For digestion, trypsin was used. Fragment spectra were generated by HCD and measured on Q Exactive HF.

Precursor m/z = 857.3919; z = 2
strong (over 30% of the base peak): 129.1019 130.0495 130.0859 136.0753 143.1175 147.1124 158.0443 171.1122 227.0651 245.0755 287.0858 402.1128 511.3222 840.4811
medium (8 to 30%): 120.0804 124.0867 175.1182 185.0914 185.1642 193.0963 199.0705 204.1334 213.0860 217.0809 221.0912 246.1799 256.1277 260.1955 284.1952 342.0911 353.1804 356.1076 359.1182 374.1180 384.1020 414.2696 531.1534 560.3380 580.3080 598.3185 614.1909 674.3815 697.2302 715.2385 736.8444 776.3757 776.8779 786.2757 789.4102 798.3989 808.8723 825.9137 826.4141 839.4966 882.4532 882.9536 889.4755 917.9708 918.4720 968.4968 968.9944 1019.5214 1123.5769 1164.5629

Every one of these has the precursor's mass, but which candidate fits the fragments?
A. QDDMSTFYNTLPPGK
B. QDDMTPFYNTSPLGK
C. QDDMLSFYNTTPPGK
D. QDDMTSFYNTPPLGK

Answer D: QDDMTSFYNTPPLGK. Counting the matched b and y ions gives 5 for A, 5 for B, 3 for C and 7 for D.

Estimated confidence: high
Ions assigned: 120.0804 is F immonium | 129.1019 is y1-H2O+ | 130.0859 is y1-NH3+ | 136.0753 is Y immonium | 147.1124 is y1+ | 204.1334 is y2+ | 227.0651 is b2-NH3+ | 342.0911 is b3-NH3+ | 359.1182 is b3+ | 414.2696 is y4+ | 511.3222 is y5+ | 889.4755 is y8+ | 1019.5214 is y9-NH3+ | 1123.5769 is y10+